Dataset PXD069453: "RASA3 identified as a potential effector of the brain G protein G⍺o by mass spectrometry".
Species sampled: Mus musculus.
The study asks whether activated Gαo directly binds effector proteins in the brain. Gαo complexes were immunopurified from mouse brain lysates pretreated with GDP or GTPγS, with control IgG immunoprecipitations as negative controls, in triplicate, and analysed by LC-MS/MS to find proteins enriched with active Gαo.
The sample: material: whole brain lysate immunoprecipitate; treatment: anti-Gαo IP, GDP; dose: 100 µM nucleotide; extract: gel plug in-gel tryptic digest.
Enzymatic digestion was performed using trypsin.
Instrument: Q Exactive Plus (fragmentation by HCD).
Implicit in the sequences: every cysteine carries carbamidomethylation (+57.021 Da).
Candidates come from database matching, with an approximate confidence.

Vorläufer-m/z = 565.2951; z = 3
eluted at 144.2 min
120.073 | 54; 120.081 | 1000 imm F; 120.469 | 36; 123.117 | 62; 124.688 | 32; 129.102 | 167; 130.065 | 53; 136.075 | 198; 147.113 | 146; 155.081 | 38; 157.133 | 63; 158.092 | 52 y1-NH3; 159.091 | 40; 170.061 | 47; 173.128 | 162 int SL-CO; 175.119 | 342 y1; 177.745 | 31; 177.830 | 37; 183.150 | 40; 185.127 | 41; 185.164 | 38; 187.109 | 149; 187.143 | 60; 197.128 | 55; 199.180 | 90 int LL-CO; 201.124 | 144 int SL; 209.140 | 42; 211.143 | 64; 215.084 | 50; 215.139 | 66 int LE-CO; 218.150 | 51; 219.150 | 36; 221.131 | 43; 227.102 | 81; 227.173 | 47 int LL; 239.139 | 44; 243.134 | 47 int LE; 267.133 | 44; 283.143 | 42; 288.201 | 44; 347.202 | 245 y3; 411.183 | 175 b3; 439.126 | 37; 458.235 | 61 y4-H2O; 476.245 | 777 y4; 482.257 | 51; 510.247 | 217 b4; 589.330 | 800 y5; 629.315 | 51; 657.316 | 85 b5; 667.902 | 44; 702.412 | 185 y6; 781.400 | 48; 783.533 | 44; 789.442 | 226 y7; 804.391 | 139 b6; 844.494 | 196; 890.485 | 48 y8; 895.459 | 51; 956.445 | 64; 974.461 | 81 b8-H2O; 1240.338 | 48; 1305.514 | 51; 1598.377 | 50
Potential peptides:
  LCHVFFTSLLETAR [confident, 99%]
Formula: C77H120N20O21S
Theoretical neutral mass: 1692.8658 Da
Share of listed intensity explained: 65%
Bonds covered: 10 of 13
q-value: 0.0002
From protein: Exocyst complex component 8 (Exoc8, Q6PGF7)
Position in protein: 450-463
Protein's organism: Mus musculus
Residues whose order the peaks leave open: L1-H3, T12-A13